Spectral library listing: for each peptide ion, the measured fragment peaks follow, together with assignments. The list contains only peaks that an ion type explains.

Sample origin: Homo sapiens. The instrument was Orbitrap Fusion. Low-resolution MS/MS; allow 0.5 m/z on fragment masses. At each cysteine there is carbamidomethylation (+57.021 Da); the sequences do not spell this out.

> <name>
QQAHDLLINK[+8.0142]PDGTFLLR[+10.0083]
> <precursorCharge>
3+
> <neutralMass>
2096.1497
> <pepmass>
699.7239
- 185.1: 14 <y1>
- 229.1: 5 <a2>
- 233.1: 5 <b4++>
- 239.1: 5 <b2-H2O>
- 240.1: 8 <b2-NH3>
- 448.2: 6 <b4-NH3>
- 464.9: 15 <y8++>
- 532.7: 5 <y9++>
- 562.2: 10 <b5-H2O>
- 563.2: 17 <b5-NH3 or b15+++>
- 675.3: 7 <b6-H2O>
- 676.3: 23 <b6-NH3>
- 677.2: 12 <b6-NH3 M+1>
- 693.4: 7 <b6>
- 716.4: 37 <y6>
- 717.4: 12 <y6 M+1>
- 761.4: 5 <b14-H2O++>
- 788.4: 10 <b7-H2O>
- 789.4: 22 <b7-NH3>
- 790.4: 13 <b7-NH3 M+1>
- 806.4: 8 <b7>
- 831.4: 16 <y7>
- 832.4: 9 <y7 M+1>
- 885.6: 6 <y15++>
- 901.5: 5 <b8-H2O>
- 902.4: 7 <b8-NH3>
- 928.4: 100 <y8>
- 929.5: 51 <y8 M+1>
- 1016.4: 5 <b9-NH3>
- 1064.6: 5 <y9>
- 1178.5: 13 <y10>
- 1179.7: 8 <y10 M+1>
- 1291.6: 5 <y11>
Certainty: 99%

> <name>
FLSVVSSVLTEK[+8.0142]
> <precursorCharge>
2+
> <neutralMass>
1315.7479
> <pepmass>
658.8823
- 155.0: 9 <y1>
- 233.1: 100 <a2>
- 261.2: 42 <b2>
- 284.1: 10 <y2>
- 330.2: 36 <b3-H2O>
- 348.2: 17 <b3>
- 385.2: 25 <y3>
- 429.2: 11 <b4-H2O>
- 498.3: 23 <y4>
- 499.3: 7 <y4 M+1>
- 597.3: 7 <y5>
- 684.3: 15 <y6>
- 771.4: 41 <y7>
- 772.4: 18 <y7 M+1>
- 870.4: 50 <y8>
- 871.5: 25 <y8 M+1>
- 969.5: 17 <y9>
- 970.5: 8 <y9 M+1>
- 1038.5: 6 <y10-H2O>
- 1056.5: 63 <y10>
- 1057.5: 32 <y10 M+1>
Certainty: 99%

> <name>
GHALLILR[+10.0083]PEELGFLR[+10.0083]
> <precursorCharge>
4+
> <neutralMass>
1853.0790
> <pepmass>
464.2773
- 167.1: 27 <a2 or y1-H2O>
- 177.1: 16 <b2-H2O>
- 185.1: 33 <y1>
- 195.1: 70 <b2>
- 248.1: 6 <b3-H2O>
- 266.1: 66 <b3>
- 280.2: 22 <y2-H2O>
- 298.2: 39 <y2>
- 351.2: 8 <a4>
- 379.2: 31 <b4>
- 380.2: 8 <b4 M+1>
- 445.3: 22 <y3>
- 484.3: 6 <y4-H2O>
- 492.3: 29 <b5>
- 493.3: 9 <b5 M+1>
- 502.3: 100 <y4>
- 503.3: 24 <y4 M+1>
- 605.4: 7 <b6>
- 615.4: 14 <y5>
- 616.5: 17 <y10-H2O++>
- 620.6: 10 <b11++>
- 625.4: 28 <y10++>
- 682.0: 10 <y11++>
- 970.5: 8 <y8>
Certainty: 99%

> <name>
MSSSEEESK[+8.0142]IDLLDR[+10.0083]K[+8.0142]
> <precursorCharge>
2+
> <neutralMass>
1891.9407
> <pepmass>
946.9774
- 155.1: 23 <y1>
- 288.1: 20 <b3-H2O>
- 321.2: 39 <y2>
- 651.3: 23 <b6>
- 662.4: 58 <y5>
- 760.3: 31 <y6-NH3>
- 777.4: 58 <y6>
- 838.0: 54 <y14++>
- 872.4: 20 <y7-H2O or y15-H2O++>
- 881.6: 66 <y15++>
- 890.4: 66 <y7>
- 891.5: 29 <y7 M+1>
- 937.8: 100 <precursor-H2O++>
- 1026.5: 44 <y8>
- 1113.6: 84 <y9>
- 1116.5: 21 <b10>
- 1242.6: 37 <y10>
- 1243.6: 25 <y10 M+1>
- 1371.7: 27 <y11>
Certainty: 99%

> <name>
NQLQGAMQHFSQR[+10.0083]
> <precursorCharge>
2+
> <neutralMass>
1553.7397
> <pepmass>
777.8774
- 185.1: 32 <y1>
- 215.2: 19 <a2>
- 226.0: 45 <b2-NH3>
- 243.1: 100 <b2>
- 339.2: 31 <b3-NH3>
- 356.1: 43 <b3>
- 400.2: 36 <y3>
- 467.2: 19 <b4-NH3>
- 547.3: 23 <y4>
- 656.9: 24 <y11++>
- 684.3: 34 <y5>
- 812.4: 29 <y6>
- 943.4: 36 <y7>
- 1014.5: 23 <y8>
- 1071.4: 77 <y9>
- 1182.5: 23 <y10-NH3>
- 1199.5: 78 <y10>
- 1200.5: 44 <y10 M+1>
- 1312.6: 41 <y11>
- 1313.5: 31 <y11 M+1>
Certainty: 99%

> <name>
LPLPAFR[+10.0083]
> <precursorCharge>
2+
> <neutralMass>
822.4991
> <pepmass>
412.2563
- 120.1: 10 <F immonium>
- 167.1: 4 <y1-H2O>
- 183.2: 59 <a2>
- 185.1: 18 <y1>
- 193.1: 2 <b2-H2O>
- 211.1: 25 <b2>
- 250.6: 18 <y4++>
- 314.2: 8 <y2-H2O>
- 332.2: 4 <y2>
- 385.2: 3 <y3-H2O>
- 482.2: 15 <y4-H2O>
- 500.3: 100 <y4>
- 501.2: 18 <y4 M+1>
- 595.3: 4 <y5-H2O>
- 613.3: 20 <y5>
- 614.3: 5 <y5 M+1>
- 710.4: 17 <y6>
- 711.4: 5 <y6 M+1>
Certainty: 95%